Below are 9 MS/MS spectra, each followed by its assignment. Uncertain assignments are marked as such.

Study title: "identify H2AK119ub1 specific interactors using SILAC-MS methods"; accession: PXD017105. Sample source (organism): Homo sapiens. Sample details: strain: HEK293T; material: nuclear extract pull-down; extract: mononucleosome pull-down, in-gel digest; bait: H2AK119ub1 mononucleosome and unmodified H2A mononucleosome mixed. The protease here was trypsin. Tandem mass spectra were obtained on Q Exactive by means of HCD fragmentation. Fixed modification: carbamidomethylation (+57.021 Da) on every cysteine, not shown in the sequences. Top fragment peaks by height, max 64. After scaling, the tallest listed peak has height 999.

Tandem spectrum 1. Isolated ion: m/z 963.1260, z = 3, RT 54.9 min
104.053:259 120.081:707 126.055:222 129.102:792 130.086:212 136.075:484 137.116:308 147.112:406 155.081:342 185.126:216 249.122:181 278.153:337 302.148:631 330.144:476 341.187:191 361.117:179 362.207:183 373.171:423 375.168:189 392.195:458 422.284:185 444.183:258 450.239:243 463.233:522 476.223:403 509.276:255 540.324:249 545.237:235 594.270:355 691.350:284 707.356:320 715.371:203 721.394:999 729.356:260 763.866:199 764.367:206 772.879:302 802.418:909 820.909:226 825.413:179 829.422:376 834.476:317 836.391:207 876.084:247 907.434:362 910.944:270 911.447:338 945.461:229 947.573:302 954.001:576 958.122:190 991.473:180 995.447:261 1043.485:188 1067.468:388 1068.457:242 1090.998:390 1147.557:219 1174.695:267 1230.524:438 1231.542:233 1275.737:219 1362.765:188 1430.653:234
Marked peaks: 147.112: y1, 278.153: y2, 392.195: y3, 463.233: y4, 594.270: y5, 707.356: y6, 836.391: y7, 907.434: y8, 1067.468: y9, 1230.524: y10, 1430.653: y12, 1043.485: y18++, 476.223: b4, 802.418: b7, 450.239: b8++, 729.356: b13++, 772.879: b14++, 829.422: b15++, 910.944: b16++, 1090.998: b19++, 1147.557: b20++, 129.102: y1-H2O, 130.086: y1-NH3, 375.168: y3-NH3, 763.866: b14-H2O++, 764.367: b14-NH3++, 820.909: b15-NH3++, 361.117: int CAE, 104.053: immonium M, 120.081: immonium F, 136.075: immonium Y, 911.447: b16++ 13C
Putative peptide: FDGRPTKPPPNSYSLYCAELMANMK (almost certain)
Backbone bonds with an ion: 15 of 24; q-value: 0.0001

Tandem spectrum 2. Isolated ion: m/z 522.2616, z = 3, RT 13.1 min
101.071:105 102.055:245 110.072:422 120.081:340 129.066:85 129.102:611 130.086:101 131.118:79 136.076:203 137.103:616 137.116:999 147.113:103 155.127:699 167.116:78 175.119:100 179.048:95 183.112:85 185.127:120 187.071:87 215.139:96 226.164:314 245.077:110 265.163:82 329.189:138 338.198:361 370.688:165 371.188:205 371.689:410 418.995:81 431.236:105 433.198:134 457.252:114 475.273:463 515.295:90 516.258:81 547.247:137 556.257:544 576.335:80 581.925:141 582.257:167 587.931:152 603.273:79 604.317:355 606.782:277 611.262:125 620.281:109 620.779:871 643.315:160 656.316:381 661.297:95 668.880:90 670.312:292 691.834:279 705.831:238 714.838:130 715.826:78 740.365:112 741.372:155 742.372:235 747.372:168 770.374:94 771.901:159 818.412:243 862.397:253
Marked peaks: nothing assigned
Putative peptide: no reliable match

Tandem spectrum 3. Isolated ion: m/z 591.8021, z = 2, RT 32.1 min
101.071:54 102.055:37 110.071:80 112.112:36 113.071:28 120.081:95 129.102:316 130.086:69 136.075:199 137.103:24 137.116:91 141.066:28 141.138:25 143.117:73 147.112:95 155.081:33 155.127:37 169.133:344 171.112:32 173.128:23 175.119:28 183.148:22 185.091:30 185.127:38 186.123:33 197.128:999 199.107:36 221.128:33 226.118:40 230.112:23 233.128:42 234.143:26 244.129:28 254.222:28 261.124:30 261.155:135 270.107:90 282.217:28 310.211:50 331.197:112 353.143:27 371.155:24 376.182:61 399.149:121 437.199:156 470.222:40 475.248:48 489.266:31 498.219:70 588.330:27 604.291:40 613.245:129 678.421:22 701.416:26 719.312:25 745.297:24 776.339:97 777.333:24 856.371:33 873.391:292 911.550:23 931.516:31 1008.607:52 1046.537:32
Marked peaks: nothing assigned
Putative peptide: no peptide assigned

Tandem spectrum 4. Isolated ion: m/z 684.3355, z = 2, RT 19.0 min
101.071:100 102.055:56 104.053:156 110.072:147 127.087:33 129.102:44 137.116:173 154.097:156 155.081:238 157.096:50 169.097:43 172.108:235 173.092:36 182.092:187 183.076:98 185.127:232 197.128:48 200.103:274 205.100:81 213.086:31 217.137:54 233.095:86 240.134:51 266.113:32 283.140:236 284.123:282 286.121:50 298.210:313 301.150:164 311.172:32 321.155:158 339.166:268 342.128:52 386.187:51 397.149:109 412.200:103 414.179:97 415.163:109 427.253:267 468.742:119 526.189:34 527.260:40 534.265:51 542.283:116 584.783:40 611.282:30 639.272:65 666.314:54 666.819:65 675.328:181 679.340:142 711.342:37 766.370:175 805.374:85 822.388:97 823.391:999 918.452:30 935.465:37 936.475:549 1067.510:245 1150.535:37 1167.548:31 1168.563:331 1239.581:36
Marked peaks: nothing assigned
Putative peptide: no reliable match

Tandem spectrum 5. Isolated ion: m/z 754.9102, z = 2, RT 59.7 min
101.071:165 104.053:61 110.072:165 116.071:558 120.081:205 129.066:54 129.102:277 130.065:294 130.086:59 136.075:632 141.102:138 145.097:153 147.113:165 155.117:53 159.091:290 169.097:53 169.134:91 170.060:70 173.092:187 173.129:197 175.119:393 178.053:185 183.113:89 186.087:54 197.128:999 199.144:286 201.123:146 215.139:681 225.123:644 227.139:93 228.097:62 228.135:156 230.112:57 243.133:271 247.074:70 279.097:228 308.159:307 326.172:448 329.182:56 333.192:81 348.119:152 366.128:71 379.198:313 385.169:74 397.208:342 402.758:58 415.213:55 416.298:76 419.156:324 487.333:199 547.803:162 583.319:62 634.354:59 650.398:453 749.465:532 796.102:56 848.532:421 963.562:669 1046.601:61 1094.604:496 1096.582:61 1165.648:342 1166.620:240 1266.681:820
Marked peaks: nothing assigned
Putative peptide: unassigned

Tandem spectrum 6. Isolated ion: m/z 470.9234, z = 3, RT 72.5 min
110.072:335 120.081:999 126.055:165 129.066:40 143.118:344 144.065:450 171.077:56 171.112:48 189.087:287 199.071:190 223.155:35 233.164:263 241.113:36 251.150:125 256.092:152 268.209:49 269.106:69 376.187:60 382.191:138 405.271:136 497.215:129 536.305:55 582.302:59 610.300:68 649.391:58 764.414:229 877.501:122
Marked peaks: nothing assigned
Putative peptide: none found

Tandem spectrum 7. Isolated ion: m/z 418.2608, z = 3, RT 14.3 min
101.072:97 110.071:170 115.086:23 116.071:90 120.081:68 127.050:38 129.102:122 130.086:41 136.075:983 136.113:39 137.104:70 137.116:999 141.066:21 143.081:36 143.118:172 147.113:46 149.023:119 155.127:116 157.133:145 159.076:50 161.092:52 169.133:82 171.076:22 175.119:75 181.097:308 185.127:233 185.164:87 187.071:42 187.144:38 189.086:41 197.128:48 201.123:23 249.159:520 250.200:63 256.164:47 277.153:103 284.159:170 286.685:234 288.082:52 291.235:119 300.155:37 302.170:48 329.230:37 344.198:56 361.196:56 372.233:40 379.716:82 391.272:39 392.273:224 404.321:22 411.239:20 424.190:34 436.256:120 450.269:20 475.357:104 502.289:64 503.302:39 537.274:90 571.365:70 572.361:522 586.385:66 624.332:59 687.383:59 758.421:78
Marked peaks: nothing assigned
Putative peptide: not identified

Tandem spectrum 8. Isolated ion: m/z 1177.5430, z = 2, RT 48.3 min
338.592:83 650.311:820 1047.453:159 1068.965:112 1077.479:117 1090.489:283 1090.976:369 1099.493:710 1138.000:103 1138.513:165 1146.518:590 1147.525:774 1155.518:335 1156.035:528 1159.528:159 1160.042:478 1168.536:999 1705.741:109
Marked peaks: nothing assigned
Putative peptide: none found

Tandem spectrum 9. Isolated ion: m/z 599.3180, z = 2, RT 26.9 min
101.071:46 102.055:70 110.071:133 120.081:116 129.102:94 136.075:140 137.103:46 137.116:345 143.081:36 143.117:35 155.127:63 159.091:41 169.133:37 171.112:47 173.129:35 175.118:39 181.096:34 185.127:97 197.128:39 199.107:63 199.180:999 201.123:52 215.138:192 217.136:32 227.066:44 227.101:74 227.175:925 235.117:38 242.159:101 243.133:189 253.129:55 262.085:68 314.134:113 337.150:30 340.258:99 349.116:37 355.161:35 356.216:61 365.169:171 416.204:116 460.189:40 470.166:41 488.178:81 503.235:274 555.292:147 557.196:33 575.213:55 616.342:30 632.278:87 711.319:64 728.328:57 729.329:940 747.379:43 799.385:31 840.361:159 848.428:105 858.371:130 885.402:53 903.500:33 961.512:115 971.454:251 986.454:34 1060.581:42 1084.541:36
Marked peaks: nothing assigned
Putative peptide: none found